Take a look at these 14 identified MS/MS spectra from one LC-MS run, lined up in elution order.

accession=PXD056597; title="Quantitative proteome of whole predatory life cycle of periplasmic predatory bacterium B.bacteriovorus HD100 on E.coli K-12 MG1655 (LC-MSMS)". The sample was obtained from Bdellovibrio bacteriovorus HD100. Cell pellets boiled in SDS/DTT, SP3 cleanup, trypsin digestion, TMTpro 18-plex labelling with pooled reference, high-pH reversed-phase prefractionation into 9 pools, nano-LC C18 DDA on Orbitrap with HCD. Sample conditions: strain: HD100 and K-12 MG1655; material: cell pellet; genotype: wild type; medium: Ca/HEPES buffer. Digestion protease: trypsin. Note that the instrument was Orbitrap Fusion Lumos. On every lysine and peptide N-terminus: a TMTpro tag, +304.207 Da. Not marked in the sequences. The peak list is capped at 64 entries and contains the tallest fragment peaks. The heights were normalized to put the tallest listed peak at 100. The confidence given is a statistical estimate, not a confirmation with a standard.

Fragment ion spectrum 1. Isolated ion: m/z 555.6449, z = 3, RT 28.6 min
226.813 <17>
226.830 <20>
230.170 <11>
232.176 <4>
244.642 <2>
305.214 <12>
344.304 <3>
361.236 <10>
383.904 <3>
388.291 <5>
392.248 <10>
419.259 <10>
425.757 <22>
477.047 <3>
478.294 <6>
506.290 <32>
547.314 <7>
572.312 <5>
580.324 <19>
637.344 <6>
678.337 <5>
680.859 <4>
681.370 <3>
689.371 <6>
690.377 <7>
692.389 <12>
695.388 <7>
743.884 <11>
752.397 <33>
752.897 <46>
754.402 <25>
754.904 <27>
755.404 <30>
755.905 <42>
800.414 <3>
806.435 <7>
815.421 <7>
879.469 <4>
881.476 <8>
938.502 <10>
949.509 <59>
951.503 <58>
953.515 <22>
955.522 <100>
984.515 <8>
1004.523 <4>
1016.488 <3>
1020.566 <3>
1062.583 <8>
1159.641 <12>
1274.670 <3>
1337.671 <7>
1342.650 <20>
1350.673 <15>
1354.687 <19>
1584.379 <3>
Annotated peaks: 361.236 is y3^2, 425.757 is y4^2, 1062.583 is y6, 1159.641 is y7, 580.324 is y7^2, 637.344 is y8^2, 392.248 is b1, 506.290 is b2, 815.421 is b5, 478.294 is a2, 305.214 is whole tag
Assignment: SNPPDEKNR
Posterior probability: 0.98
PTMs: only the fixed ones
Share of listed intensity explained: 17%
Bonds covered: 5 of 8

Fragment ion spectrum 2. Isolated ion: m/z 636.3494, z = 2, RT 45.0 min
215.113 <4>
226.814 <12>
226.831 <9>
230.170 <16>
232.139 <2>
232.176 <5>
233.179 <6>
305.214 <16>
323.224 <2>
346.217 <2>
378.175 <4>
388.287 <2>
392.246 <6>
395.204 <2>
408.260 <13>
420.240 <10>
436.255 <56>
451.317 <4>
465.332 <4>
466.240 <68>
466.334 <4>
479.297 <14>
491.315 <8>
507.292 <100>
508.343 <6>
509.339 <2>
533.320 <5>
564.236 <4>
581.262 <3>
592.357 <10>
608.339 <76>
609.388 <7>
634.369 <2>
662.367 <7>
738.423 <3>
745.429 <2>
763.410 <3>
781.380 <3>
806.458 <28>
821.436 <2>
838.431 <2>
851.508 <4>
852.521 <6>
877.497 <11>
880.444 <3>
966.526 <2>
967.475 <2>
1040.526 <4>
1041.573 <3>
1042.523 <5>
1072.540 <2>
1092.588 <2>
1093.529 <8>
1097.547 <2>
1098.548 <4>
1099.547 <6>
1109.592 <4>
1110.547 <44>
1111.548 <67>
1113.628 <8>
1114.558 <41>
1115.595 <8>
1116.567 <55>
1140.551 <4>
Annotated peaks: 232.139 is y2, 395.204 is y3, 466.240 is y4, 581.262 is y5, 781.380 is y7, 880.444 is y8, 392.246 is b1, 491.315 is b2, 592.357 is b3, 806.458 is b5, 877.497 is b6, 215.113 is y2-NH3, 378.175 is y3-NH3, 564.236 is y5-NH3, 305.214 is whole tag
Assignment: SVTVDAYGR
Posterior probability: 0.99
PTMs: only the fixed ones
Share of listed intensity explained: 21%
Bonds covered: 7 of 8

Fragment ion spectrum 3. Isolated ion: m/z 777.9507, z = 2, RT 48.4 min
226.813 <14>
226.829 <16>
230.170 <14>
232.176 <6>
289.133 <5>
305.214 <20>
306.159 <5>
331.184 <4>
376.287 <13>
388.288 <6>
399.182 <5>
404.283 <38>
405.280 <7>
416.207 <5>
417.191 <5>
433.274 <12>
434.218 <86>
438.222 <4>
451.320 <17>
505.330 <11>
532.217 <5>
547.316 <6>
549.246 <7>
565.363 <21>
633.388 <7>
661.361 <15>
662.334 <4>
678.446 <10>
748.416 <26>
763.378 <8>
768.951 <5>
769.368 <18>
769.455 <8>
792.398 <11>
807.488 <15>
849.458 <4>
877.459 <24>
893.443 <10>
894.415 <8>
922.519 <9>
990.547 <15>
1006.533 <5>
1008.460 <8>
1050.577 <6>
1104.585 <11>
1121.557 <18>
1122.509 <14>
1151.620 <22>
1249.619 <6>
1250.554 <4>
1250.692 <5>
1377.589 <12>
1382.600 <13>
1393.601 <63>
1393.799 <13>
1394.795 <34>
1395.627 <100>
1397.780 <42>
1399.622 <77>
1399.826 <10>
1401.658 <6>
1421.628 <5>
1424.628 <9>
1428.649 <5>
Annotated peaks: 451.320 is y1, 565.363 is y2, 678.446 is y3, 807.488 is y4, 922.519 is y5, 1050.577 is y6, 1151.620 is y7, 404.283 is b1, 505.330 is b2, 633.388 is b3, 748.416 is b4, 877.459 is b5, 990.547 is b6, 1104.585 is b7, 376.287 is a1, 849.458 is a5, 768.951 is prec-H2O^2, 305.214 is whole tag, 769.455 is prec-H2O^2 M+1
Assignment: VTQDEINK
Posterior probability: 0.99
PTMs: only the fixed ones
Share of listed intensity explained: 28%
Bonds covered: 7 of 7
Probable second peptide in the scan: QNNMTLDQMR, charge 2, m/z 777.89; its peaks: 306.159 is y2, 434.218 is y3, 547.316 is b2, 549.246 is y4, 661.361 is b3, 763.378 is y6, 792.398 is b4, 893.443 is b5, 894.415 is y7, 1006.533 is b6, 1008.460 is y8, 1121.557 is b7, 1122.509 is y9, 1249.619 is b8

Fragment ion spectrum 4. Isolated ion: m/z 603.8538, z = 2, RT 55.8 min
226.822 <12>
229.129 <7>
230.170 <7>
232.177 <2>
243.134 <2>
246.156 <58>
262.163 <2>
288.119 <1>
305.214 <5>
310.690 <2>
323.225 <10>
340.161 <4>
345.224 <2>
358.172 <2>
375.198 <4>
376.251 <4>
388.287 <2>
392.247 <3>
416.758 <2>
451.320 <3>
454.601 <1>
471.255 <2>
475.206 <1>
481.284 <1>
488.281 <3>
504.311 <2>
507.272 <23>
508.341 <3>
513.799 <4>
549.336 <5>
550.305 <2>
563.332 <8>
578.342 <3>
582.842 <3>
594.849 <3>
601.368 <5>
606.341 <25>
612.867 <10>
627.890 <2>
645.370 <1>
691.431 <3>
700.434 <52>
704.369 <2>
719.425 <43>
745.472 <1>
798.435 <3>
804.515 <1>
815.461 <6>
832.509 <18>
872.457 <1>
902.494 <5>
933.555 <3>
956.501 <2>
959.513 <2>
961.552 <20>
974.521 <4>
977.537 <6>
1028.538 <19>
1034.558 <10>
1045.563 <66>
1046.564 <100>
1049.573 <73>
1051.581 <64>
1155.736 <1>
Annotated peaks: 246.156 is y2, 375.198 is y3, 488.281 is y4, 601.368 is y5, 700.434 is y6, 815.461 is y7, 392.247 is b1, 507.272 is b2, 606.341 is b3, 719.425 is b4, 832.509 is b5, 961.552 is b6, 229.129 is y2-NH3, 358.172 is y3-NH3, 471.255 is y4-NH3, 798.435 is y7-NH3, 578.342 is a3, 691.431 is a4, 804.515 is a5, 933.555 is a6, 594.849 is prec-H2O^2, 305.214 is whole tag
Assignment: SDVLLEAR
Posterior probability: 0.99
PTMs: only the fixed ones
Share of listed intensity explained: 39%
Bonds covered: 6 of 7

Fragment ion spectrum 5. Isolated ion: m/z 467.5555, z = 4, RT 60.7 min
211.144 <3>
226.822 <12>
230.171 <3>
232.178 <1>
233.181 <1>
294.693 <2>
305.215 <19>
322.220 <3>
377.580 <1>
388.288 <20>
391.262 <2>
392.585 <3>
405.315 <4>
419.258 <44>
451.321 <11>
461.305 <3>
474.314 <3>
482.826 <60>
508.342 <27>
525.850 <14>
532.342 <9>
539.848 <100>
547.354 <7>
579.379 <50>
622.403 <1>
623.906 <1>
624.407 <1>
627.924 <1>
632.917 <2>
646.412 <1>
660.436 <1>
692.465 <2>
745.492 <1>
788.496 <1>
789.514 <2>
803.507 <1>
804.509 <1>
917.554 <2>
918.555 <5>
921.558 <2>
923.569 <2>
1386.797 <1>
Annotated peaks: 451.321 is y1, 508.342 is y2, 579.379 is y3, 692.465 is y4, 789.514 is y5, 419.258 is b1, 532.342 is b2, 482.826 is b3^2, 539.848 is b4^2, 474.314 is b3-NH3^2, 391.262 is a1, 211.144 is internal PL, 547.354 is internal KN, 660.436 is internal LKN, 305.215 is whole tag
Assignment: NLKNPLAGK
Posterior probability: 0.99
PTMs: only the fixed ones
Share of listed intensity explained: 79%
Bonds covered: 8 of 8

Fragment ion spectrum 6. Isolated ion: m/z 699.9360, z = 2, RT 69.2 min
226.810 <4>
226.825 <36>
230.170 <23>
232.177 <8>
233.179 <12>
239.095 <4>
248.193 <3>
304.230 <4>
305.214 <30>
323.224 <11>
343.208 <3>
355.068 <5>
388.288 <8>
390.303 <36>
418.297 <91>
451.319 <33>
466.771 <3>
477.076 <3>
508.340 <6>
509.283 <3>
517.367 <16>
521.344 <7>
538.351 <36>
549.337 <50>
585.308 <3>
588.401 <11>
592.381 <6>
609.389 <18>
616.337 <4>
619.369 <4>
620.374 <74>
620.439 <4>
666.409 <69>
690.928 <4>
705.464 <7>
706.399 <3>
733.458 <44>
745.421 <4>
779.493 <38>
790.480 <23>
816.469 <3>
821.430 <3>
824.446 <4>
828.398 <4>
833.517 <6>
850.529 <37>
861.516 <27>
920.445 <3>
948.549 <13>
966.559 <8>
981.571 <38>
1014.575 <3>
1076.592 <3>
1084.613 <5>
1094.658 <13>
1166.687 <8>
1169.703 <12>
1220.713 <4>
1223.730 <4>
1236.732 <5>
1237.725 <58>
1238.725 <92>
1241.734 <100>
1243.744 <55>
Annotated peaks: 451.319 is y1, 538.351 is y2, 609.389 is y3, 666.409 is y4, 779.493 is y5, 850.529 is y6, 981.571 is y7, 418.297 is b1, 549.337 is b2, 620.374 is b3, 733.458 is b4, 790.480 is b5, 861.516 is b6, 948.549 is b7, 390.303 is a1, 521.344 is a2, 592.381 is a3, 705.464 is a4, 833.517 is a6, 690.928 is prec-H2O^2, 305.214 is whole tag
Assignment: LMALGASK
Posterior probability: 0.99
PTMs: only the fixed ones
Share of listed intensity explained: 55%
Bonds covered: 7 of 7

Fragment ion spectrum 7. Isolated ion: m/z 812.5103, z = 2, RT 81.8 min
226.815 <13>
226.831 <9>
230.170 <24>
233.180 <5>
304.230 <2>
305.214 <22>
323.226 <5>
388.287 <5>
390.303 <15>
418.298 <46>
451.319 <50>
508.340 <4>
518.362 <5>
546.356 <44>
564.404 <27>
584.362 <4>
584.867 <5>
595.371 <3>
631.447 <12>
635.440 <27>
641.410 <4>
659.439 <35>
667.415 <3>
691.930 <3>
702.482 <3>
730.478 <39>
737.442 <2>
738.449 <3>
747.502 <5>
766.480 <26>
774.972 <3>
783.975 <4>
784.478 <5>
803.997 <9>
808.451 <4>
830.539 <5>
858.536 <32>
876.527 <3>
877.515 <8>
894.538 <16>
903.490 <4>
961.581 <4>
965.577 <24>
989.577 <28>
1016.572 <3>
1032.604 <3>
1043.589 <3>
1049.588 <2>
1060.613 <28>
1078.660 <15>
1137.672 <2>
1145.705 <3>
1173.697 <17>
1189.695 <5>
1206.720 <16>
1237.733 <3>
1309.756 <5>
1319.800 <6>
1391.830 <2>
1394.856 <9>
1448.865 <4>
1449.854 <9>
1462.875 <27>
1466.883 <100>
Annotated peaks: 451.319 is y1, 564.404 is y2, 635.440 is y3, 766.480 is y4, 894.538 is y5, 965.577 is y6, 1078.660 is y7, 1206.720 is y8, 418.298 is b1, 546.356 is b2, 659.439 is b3, 730.478 is b4, 858.536 is b5, 989.577 is b6, 1060.613 is b7, 1173.697 is b8, 877.515 is y5-NH3, 1189.695 is y8-NH3, 1043.589 is b7-NH3, 390.303 is a1, 518.362 is a2, 631.447 is a3, 702.482 is a4, 830.539 is a5, 961.581 is a6, 1145.705 is a8, 803.997 is prec-NH3^2, 305.214 is whole tag
Assignment: LQLAQMALK
Posterior probability: 0.99
PTMs: only the fixed ones
Share of listed intensity explained: 66%
Bonds covered: 8 of 8

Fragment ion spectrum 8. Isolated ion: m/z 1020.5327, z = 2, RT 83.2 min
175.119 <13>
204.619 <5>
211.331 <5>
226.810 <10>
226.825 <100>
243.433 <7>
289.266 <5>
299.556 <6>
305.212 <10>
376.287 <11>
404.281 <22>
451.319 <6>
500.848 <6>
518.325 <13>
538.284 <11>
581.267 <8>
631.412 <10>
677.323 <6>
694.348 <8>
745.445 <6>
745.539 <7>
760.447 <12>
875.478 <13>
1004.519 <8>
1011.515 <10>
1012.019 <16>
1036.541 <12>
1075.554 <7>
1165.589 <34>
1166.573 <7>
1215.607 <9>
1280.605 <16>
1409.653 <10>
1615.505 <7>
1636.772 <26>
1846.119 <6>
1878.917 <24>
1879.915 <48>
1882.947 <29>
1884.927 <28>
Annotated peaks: 175.119 is y1, 581.267 is y4, 694.348 is y5, 1036.541 is y9, 1165.589 is y10, 1280.605 is y11, 1409.653 is y12, 1636.772 is y14, 404.281 is b1, 518.325 is b2, 631.412 is b3, 760.447 is b4, 875.478 is b5, 1004.519 is b6, 1075.554 is b7, 677.323 is y5-NH3, 1215.607 is b9-H2O, 376.287 is a1, 1011.515 is prec-H2O^2, 1012.019 is prec-NH3^2, 305.212 is whole tag
Assignment: VNLEDEAASIIYQDR
Posterior probability: 0.99
PTMs: only the fixed ones
Share of listed intensity explained: 46%
Bonds covered: 10 of 14

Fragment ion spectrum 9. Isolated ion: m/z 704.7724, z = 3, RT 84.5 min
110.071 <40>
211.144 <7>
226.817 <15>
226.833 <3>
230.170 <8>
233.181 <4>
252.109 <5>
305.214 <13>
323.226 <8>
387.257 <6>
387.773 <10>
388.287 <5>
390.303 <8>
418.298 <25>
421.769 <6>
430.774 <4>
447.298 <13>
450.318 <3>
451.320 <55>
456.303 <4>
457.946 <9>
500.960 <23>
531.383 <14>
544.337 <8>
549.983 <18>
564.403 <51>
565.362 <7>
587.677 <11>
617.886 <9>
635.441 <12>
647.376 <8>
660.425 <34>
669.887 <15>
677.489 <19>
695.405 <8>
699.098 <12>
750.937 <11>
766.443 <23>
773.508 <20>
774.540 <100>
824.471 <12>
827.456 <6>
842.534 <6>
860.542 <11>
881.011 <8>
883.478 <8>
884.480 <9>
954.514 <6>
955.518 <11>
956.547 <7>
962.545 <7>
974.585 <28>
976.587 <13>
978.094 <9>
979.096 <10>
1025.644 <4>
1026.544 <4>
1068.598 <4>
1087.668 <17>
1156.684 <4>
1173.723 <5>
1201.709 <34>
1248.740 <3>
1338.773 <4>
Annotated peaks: 451.320 is y1, 564.403 is y2, 677.489 is y3, 774.540 is y4, 387.773 is y4^2, 456.303 is y5^2, 1025.644 is y6, 418.298 is b1, 531.383 is b2, 660.425 is b3, 773.508 is b4, 860.542 is b5, 974.585 is b6, 1087.668 is b7, 1201.709 is b8, 1338.773 is b9, 669.887 is b9^2, 842.534 is b5-H2O, 766.443 is b11-NH3^2, 390.303 is a1, 1173.723 is a8, 699.098 is prec-NH3^3, 211.144 is internal PL, 252.109 is internal NH, 110.071 is imm H, 305.214 is whole tag
Assignment: LLELSNLNHPLLK
Posterior probability: 0.99
PTMs: only the fixed ones
Share of listed intensity explained: 64%
Bonds covered: 12 of 12

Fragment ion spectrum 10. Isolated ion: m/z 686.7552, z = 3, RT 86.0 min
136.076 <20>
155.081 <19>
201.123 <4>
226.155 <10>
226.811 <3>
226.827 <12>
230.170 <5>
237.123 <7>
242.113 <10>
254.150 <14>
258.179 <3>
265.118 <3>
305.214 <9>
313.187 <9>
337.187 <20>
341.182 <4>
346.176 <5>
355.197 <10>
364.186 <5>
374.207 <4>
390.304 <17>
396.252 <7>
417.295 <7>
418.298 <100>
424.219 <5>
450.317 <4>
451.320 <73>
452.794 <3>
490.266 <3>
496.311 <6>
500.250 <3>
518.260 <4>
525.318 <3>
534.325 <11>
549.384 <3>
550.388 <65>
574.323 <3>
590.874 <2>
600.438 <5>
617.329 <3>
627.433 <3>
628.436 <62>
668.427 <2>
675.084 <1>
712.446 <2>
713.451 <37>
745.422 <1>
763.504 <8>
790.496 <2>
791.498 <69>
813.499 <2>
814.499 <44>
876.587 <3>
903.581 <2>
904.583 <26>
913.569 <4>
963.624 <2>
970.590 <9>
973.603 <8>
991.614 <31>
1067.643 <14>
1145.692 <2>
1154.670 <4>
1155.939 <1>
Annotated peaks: 451.320 is y1, 550.388 is y2, 713.451 is y3, 814.499 is y4, 913.569 is y5, 970.590 is y6, 1067.643 is y7, 534.325 is y7^2, 1154.670 is y8, 418.298 is b1, 628.436 is b3, 791.498 is b4, 904.583 is b5, 991.614 is b6, 1145.692 is b8, 525.318 is y7-H2O^2, 973.603 is b6-H2O, 390.304 is a1, 600.438 is a3, 763.504 is a4, 876.587 is a5, 963.624 is a6, 155.081 is internal PG, 201.123 is internal IS, 237.123 is internal TY-CO, 242.113 is internal SPG, 254.150 is internal PGV, 265.118 is internal TY, 341.182 is internal SPGV, 346.176 is internal YIS-H2O, 355.197 is internal ISPG, 364.186 is internal YIS, 374.207 is internal PLY, 518.260 is internal PGVTY, 574.323 is internal PLYIS, 617.329 is internal PGVTYV, 136.076 is imm Y, 305.214 is whole tag
Assignment: IPLYISPGVTYVK
Posterior probability: 0.99
PTMs: only the fixed ones
Share of listed intensity explained: 85%
Bonds covered: 11 of 12

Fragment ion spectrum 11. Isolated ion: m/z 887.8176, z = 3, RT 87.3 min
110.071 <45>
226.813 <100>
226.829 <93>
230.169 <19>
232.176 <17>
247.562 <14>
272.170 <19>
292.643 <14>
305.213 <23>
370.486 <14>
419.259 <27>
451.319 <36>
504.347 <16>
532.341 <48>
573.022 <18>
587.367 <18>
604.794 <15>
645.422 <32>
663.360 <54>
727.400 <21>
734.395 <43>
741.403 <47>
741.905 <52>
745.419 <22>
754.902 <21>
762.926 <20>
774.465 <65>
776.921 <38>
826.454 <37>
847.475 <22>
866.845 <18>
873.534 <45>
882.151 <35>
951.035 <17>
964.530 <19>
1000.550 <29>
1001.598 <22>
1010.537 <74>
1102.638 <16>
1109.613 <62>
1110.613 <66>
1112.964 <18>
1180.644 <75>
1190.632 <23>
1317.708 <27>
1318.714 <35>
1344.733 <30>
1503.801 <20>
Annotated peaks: 272.170 is y2, 663.360 is y5, 734.395 is y6, 847.475 is y7, 1010.537 is y8, 1109.613 is y9, 1180.644 is y10, 1317.708 is y11, 419.259 is b1, 532.341 is b2, 645.422 is b3, 774.465 is b4, 873.534 is b5, 1001.598 is b7, 1344.733 is b11, 741.403 is b12^2, 776.921 is b13^2, 826.454 is b14^2, 964.530 is b16^2, 504.347 is a2, 882.151 is prec-NH3^3, 110.071 is imm H, 305.213 is whole tag, 741.905 is b12^2 M+1, 1110.613 is y9 M+1, 1318.714 is y11 M+1
Assignment: NLLEVGAGTGQHAVYLAPFFPR
Posterior probability: 0.99
PTMs: only the fixed ones
Share of listed intensity explained: 65%
Bonds covered: 14 of 21

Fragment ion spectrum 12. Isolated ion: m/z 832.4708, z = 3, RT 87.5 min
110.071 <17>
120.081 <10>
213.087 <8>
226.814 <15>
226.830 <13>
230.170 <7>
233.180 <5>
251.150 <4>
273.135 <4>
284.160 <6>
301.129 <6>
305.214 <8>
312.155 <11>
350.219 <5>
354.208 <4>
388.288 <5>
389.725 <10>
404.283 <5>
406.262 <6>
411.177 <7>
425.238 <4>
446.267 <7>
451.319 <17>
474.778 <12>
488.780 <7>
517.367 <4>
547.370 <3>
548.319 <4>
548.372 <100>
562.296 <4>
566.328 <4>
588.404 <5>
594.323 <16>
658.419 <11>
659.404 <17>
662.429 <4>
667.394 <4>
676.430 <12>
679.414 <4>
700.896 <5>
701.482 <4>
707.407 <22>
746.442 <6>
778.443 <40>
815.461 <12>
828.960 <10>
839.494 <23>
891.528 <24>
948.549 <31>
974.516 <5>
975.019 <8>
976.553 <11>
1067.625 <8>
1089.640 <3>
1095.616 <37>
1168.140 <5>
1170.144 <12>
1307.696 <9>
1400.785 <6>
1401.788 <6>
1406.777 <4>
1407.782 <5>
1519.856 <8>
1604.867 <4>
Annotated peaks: 451.319 is y1, 548.372 is y2, 676.430 is y3, 839.494 is y4, 976.553 is y5, 488.780 is y5^2, 1089.640 is y6, 1400.785 is y9, 700.896 is y9^2, 1604.867 is y11, 406.262 is b1, 594.323 is b3, 707.407 is b4, 778.443 is b5, 891.528 is b6, 948.549 is b7, 1095.616 is b8, 1307.696 is b10, 1406.777 is b11, 1519.856 is b12, 828.960 is b13^2, 974.516 is b15^2, 658.419 is y3-H2O, 659.404 is y3-NH3, 566.328 is a3, 679.414 is a4, 1067.625 is a8, 213.087 is internal PD, 251.150 is internal LH, 273.135 is internal HY-CO, 301.129 is internal HY, 312.155 is internal PDV, 350.219 is internal VLH, 425.238 is internal PDVL, 562.296 is internal PDVLH, 110.071 is imm H, 120.081 is imm F, 305.214 is whole tag, 975.019 is b15^2 M+1, 1401.788 is y9 M+1, 1407.782 is b11 M+1
Assignment: TGMLALGFPDVLHYQPK
Posterior probability: 0.99
PTMs: only the fixed ones
Share of listed intensity explained: 77%
Bonds covered: 14 of 16

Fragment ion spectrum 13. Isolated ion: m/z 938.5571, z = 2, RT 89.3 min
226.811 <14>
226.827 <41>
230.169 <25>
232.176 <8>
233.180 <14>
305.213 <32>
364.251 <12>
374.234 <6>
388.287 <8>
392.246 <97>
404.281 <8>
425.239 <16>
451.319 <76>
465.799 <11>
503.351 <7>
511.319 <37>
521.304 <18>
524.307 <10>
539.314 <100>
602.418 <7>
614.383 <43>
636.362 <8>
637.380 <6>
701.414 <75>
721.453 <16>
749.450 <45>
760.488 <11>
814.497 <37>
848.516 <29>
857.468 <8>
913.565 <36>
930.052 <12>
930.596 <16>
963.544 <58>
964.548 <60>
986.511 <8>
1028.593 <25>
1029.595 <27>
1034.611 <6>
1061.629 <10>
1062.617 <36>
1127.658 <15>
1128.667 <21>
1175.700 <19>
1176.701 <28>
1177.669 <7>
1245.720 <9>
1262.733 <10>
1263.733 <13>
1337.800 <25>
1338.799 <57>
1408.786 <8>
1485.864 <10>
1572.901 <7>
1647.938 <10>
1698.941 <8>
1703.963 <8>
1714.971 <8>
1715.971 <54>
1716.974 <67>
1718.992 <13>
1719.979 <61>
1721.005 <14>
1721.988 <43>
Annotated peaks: 451.319 is y1, 614.383 is y2, 701.414 is y3, 814.497 is y4, 913.565 is y5, 1028.593 is y6, 1127.658 is y7, 1337.800 is y9, 392.246 is b1, 539.314 is b2, 636.362 is b3, 749.450 is b4, 848.516 is b5, 963.544 is b6, 1062.617 is b7, 1175.700 is b8, 1262.733 is b9, 521.304 is b2-H2O, 364.251 is a1, 511.319 is a2, 721.453 is a4, 425.239 is internal PIVD, 524.307 is internal PIVDV, 305.213 is whole tag, 964.548 is b6 M+1, 1029.595 is y6 M+1, 1176.701 is b8 M+1, 1263.733 is b9 M+1
Assignment: SFPIVDVLSYK
Posterior probability: 0.99
PTMs: only the fixed ones
Share of listed intensity explained: 62%
Bonds covered: 10 of 10

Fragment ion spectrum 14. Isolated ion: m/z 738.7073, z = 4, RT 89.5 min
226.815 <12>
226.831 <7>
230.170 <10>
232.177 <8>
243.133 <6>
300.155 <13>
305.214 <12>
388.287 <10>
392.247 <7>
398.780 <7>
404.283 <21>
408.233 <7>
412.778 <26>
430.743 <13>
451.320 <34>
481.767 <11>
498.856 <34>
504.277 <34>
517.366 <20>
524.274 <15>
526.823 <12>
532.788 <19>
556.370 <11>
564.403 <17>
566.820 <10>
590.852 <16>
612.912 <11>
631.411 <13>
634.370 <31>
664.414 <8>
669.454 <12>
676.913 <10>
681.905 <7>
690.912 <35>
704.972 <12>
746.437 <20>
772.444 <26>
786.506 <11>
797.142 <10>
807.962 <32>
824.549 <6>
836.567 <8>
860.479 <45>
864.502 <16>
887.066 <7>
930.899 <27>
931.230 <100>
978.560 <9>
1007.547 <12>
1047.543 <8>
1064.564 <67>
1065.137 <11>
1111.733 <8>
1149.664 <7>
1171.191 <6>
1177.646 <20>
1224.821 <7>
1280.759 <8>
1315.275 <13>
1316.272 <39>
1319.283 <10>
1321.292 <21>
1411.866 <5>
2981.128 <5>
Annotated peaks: 451.320 is y1, 564.403 is y2, 498.856 is y3^2, 1111.733 is y4, 556.370 is y4^2, 1224.821 is y5, 612.912 is y5^2, 669.454 is y6^2, 704.972 is y7^2, 786.506 is y8^2, 392.247 is b1, 824.549 is b2, 412.778 is b2^2, 526.823 is b4^2, 590.852 is b5^2, 634.370 is b6^2, 690.912 is b7^2, 772.444 is b8^2, 807.962 is b9^2, 864.502 is b10^2, 978.560 is b12^2, 681.905 is b7-H2O^2, 305.214 is whole tag
Assignment: SKPMQSLYALLDKIK
Posterior probability: 0.99
PTMs: only the fixed ones
Share of listed intensity explained: 36%
Bonds covered: 13 of 14